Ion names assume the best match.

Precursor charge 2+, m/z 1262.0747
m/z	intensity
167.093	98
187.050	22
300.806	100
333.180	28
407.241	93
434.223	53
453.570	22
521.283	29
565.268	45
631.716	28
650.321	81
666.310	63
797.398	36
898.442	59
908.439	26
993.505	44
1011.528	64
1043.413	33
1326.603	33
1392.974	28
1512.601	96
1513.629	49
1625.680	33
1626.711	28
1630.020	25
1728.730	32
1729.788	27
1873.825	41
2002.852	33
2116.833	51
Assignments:
333.180 → y(3) +GEK
434.223 → y(4) +T
565.268 → y(5) +M
666.310 → y(6) +T
908.439 → y(8) +LE
1512.601 → y(13)
1625.680 → y(14) +L
1873.825 → y(16) +FT
2002.852 → y(17) +E
407.241 → b(3) +[+57.0215]-VIH
521.283 → b(4) +N
650.321 → b(5) +E
797.398 → b(6) +F
898.442 → b(7) +T
1011.528 → b(8) +L
993.505 → b(8)-H2O
Best match: [+57.0215]-VIHNEFTLGEEC[+57.0215]ELETMTGEK
How sure: 0.60
Other candidates: VIH[+57.0215]NEFTLGEEC[+57.0215]ELETMTGEK, probability 0.10

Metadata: The sample originates from Rattus norvegicus. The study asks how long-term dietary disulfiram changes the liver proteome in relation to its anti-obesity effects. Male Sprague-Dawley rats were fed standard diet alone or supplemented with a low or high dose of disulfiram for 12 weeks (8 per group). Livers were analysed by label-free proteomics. Conditions of this sample: strain: Sprague-Dawley; material: liver; treatment: none (standard diet alone); dose: 0 mg/kg body weight; medium: standard diet; time: 12 weeks. Peptides were produced with trypsin as the protease. Mass spectrometer: Q Exactive. Fragmentation method: HCD.